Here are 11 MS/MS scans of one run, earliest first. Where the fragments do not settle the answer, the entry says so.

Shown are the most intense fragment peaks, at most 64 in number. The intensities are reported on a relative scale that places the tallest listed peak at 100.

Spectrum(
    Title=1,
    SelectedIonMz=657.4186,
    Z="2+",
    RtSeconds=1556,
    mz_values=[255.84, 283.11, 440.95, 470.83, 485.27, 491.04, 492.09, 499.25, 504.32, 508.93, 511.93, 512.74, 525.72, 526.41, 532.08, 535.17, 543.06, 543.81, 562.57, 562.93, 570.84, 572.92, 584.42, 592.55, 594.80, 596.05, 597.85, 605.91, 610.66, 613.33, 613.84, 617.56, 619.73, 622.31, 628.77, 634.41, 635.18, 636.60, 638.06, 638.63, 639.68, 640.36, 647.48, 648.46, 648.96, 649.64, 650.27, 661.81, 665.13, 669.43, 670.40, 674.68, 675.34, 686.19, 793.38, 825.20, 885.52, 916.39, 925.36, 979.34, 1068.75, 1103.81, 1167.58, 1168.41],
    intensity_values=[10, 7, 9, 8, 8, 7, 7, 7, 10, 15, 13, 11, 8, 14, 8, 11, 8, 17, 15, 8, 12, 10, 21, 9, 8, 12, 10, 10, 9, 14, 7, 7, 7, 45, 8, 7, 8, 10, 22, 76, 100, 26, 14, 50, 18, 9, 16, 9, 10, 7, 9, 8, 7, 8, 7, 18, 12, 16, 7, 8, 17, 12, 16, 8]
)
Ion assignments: 916.39 y8, 628.77 y11++, 499.25 b5, 1167.58 b11, 584.42 b11++, 979.34 b9-H2O, 648.46 precursor-H2O++, 1168.41 b11 13C
Potential peptides: {"GKLVTRIQTAVK": "90%"}

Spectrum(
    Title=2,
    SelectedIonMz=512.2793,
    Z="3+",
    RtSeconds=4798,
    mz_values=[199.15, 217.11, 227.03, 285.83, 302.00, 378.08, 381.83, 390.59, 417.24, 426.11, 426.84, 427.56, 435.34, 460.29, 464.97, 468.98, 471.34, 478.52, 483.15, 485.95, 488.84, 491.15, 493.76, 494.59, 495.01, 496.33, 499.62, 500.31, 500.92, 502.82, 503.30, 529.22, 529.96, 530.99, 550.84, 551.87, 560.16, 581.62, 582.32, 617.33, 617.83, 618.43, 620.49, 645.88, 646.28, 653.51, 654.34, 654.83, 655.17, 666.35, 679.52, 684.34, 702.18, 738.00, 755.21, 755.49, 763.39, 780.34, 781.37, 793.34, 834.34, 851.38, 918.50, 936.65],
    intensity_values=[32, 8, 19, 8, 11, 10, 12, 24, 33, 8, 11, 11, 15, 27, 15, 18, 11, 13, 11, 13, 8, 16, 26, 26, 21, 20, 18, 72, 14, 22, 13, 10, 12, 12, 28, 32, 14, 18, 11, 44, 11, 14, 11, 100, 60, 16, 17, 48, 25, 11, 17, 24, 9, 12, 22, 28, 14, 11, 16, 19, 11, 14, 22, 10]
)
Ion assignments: 417.24 y3, 617.33 y5, 780.34 y6, 851.38 y7, 426.11 y7++, 654.83 y12++, 684.34 b7, 755.49 b8, 918.50 b9, 763.39 y6-NH3, 645.88 y12-H2O++, 666.35 b7-H2O, 199.15 a2
Potential peptides: {"LLESAGIAYTVNQR": "90%"}

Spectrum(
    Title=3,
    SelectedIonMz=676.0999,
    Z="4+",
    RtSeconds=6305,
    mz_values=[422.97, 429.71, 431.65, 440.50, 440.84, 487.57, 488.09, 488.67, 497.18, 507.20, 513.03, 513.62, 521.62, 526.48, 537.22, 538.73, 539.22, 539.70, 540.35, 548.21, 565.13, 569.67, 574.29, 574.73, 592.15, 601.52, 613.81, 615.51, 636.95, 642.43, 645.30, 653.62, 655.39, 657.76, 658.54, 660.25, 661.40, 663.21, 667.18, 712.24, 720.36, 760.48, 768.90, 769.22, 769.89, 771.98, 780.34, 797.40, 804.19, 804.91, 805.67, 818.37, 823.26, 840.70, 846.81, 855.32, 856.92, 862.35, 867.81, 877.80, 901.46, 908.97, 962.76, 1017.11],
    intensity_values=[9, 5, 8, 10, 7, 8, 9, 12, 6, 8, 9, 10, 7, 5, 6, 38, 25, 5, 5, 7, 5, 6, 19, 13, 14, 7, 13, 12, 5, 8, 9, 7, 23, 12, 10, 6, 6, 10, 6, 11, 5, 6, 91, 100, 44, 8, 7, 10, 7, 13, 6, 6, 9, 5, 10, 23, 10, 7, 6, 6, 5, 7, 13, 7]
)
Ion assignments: no ion series assigned
Potential peptides: no confident match

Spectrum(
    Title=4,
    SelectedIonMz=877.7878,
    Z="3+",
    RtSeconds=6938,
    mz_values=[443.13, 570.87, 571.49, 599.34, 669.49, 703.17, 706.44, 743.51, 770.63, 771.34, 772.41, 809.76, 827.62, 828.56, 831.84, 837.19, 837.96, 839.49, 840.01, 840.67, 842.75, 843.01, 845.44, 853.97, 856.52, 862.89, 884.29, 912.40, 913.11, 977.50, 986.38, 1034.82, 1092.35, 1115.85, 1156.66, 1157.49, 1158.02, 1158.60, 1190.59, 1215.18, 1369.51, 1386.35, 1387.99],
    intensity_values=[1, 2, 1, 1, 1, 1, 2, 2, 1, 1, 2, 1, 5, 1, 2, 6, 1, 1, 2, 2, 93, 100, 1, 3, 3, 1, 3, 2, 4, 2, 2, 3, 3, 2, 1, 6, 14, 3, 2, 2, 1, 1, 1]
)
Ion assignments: 977.50 y8, 1092.35 y9, 913.11 b19++, 986.38 b20++
Potential peptides: {"GSDLVVTAIAEGRKAADGIM[Oxidation]NWLEV": "90%"}

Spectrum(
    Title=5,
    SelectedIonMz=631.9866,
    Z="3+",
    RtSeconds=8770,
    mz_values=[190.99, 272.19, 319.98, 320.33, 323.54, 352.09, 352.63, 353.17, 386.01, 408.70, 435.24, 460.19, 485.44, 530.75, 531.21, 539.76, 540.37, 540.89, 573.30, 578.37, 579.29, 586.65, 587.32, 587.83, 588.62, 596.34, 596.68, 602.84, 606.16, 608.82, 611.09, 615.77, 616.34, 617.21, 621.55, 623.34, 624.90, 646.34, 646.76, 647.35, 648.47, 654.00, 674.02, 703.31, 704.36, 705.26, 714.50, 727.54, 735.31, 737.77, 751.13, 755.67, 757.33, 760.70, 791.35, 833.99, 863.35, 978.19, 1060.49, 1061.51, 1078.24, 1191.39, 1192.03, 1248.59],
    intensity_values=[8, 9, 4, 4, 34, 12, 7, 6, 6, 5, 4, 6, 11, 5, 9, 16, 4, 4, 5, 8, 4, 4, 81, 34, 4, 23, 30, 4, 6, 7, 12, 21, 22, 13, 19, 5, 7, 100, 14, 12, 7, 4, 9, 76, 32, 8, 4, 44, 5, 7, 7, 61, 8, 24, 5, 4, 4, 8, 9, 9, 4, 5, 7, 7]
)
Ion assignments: 539.76 y9++, 596.68 y10++, 352.09 b6++, 1060.49 y9-H2O, 1061.51 y9-NH3, 587.32 y10-H2O++, 531.21 y9-H2O++ or y9-NH3++, 703.31 b6 or b12++
Potential peptides: {"AQEINM[Oxidation]LDTNMKTQLK": "60%"}

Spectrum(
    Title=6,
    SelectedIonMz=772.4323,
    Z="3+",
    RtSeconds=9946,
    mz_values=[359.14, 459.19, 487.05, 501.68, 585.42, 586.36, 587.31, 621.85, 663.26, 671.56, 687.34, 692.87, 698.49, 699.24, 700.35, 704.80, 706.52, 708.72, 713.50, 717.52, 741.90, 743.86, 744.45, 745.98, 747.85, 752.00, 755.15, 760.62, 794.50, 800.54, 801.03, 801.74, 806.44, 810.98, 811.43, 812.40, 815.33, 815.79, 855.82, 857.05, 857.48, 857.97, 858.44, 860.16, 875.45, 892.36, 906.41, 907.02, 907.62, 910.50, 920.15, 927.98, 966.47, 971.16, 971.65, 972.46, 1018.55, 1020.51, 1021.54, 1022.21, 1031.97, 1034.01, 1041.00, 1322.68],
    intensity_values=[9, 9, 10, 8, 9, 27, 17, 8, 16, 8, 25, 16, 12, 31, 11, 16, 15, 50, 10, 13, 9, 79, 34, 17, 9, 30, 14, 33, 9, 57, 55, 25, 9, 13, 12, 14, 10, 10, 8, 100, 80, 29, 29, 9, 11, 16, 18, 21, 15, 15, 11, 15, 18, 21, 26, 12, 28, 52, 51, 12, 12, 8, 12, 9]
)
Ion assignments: 744.45 y7, 708.72 y14++, 743.86 y15++, 800.54 y16++, 857.05 y17++, 971.16 y19++, 1020.51 y20++, 621.85 b12++, 586.36 b5-NH3, 811.43 b7-H2O, 812.40 b7-NH3, 741.90 b14-H2O++, 907.02 b17++ or y18++
Potential peptides: {"QFVEVIIAPSASEEALKITAAK": "90%"}

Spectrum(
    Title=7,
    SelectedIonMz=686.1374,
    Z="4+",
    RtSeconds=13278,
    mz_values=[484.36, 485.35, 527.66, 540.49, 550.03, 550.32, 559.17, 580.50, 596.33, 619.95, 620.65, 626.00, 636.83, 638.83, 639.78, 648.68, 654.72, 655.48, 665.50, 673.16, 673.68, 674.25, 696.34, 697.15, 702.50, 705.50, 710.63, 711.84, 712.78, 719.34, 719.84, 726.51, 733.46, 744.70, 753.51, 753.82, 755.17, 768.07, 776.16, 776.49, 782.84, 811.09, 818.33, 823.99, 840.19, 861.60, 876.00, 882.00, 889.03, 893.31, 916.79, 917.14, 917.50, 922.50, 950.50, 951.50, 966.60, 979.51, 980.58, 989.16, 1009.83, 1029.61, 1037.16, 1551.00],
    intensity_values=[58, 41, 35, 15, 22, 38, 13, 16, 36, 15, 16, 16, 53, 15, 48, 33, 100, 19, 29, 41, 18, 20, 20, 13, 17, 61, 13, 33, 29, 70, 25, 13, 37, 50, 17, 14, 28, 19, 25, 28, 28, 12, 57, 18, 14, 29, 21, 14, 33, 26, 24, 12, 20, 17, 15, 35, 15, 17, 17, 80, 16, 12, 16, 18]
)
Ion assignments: 484.36 y4, 654.72 y6, 782.84 y8, 596.33 y12++, 540.49 b5, 719.34 b12++, 1551.00 b13, 776.16 b13++, 916.79 b16++, 710.63 b12-H2O++
Potential peptides: {"NALQLLHFWNAEIPLAQGAAVPLVR": "90%"}

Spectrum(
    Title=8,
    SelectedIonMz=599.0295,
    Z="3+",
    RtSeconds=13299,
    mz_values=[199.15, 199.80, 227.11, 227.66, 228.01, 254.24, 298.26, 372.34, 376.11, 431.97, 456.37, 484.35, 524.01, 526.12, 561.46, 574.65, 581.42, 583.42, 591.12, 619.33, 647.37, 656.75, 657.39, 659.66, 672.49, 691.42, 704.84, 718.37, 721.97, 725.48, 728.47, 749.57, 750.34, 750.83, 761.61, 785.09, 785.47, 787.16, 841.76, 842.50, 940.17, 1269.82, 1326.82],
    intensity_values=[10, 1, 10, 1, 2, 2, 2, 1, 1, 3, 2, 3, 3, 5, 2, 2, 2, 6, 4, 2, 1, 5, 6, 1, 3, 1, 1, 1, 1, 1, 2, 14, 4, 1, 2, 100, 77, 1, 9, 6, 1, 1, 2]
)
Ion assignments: 656.75 y12++, 749.57 y13++, 785.09 y14++, 524.01 y14+++, 841.76 y15++, 484.35 b4, 591.12 y11-H2O++, 199.15 a2, 227.11 b2 or y2-NH3
Potential peptides: {"LLAWLETLKAELGIPK": "90%"}

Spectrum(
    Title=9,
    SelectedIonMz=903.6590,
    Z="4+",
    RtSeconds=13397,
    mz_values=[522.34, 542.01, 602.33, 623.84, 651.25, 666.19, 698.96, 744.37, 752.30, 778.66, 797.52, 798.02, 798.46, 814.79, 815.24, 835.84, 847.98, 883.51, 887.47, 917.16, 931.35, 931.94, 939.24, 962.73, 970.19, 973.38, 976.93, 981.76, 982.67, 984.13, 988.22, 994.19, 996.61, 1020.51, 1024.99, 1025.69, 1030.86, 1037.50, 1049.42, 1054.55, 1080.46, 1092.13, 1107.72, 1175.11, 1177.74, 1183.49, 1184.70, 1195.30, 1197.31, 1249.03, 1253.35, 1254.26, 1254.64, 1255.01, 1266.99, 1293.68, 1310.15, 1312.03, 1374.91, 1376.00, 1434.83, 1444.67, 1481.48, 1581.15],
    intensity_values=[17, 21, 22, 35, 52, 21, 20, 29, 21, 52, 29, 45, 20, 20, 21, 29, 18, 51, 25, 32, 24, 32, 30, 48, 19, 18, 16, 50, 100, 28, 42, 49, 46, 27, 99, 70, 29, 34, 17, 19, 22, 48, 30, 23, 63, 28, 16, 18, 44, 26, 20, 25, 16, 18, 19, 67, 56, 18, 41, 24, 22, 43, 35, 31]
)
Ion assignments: 522.34 y4, 651.25 y5, 752.30 y6, 1107.72 y9, 1183.49 y19++, 996.61 y24+++, 623.84 b10++, 931.35 b15++, 798.02 b19+++, 1253.35 b20++, 835.84 b20+++, 1481.48 b24++, 1030.86 b25+++, 984.13 y16-H2O++, 1434.83 y23-H2O++
Potential peptides: {"HNPEFTMM[Oxidation]ELYM[Oxidation]AYADYHDLIELTESLFR": "45%", "HNPEFTM[Oxidation]MELYM[Oxidation]AYADYHDLIELTESLFR": "35%", "HNPEFTM[Oxidation]M[Oxidation]ELYMAYADYHDLIELTESLFR": "5%"}

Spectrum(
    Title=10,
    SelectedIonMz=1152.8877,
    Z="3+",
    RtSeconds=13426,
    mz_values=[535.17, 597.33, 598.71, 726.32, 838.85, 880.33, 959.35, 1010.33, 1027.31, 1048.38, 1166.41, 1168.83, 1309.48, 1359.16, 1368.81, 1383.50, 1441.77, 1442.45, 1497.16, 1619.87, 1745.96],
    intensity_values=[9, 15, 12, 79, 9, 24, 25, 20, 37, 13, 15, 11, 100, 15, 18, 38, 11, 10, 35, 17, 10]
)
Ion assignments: 597.33 y4, 726.32 y5, 1166.41 y9, 1383.50 y11, 1027.31 y18++, 535.17 b4, 880.33 b7, 838.85 b14++, 1309.48 b23++, 959.35 b8-H2O or b16++
Potential peptides: {"YANWPTFPQLWVDGELVGGC[Carbamidomethyl]DIVIEMYQR": "90%"}

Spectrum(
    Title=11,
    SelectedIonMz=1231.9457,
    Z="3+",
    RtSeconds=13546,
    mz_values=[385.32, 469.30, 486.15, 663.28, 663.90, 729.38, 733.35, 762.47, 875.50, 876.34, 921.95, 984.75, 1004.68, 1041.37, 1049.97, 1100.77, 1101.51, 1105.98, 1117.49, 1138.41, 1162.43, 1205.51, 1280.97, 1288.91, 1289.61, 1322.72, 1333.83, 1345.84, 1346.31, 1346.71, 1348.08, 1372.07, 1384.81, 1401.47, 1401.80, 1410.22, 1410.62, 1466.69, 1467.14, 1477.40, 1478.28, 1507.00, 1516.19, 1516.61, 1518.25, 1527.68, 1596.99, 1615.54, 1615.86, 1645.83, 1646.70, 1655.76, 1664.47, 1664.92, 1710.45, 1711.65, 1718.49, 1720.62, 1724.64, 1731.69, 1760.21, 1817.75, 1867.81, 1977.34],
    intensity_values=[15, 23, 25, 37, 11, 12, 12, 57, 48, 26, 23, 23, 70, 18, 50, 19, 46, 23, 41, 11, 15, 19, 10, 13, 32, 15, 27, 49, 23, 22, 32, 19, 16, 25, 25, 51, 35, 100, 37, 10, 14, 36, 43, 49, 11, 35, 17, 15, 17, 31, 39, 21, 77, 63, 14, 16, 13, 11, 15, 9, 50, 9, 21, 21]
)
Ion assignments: 663.28 y5, 762.47 y6, 875.50 y7, 1004.68 y8, 1117.49 y9, 1817.75 y15, 1372.07 y22++, 1615.86 y26++, 1664.47 y27++, 663.90 b12++, 1289.61 b22++, 1345.84 b23++, 1410.22 b24++, 1466.69 b25++, 1516.61 b26++, 1646.70 b28++, 1760.21 b30++, 385.32 y3-H2O, 1596.99 b14-H2O, 1401.47 b24-H2O++, 876.34 y7 13C
Potential peptides: {"[Gln->pyro-Glu]-QVGVPYIIVFLNKC[Carbamidomethyl]DM[Oxidation]VDDEELLELVEMEVR": "90%"}

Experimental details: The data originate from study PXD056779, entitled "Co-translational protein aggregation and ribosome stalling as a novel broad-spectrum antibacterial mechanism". Species: Escherichia coli. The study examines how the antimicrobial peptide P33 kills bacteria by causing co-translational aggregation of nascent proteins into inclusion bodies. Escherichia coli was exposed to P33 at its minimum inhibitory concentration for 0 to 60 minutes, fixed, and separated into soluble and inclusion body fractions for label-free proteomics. Sample details: material: cells. Proteolysis was carried out with trypsin. Instrument = LTQ Orbitrap Elite. Low-resolution MS/MS; allow 0.5 m/z on fragment masses.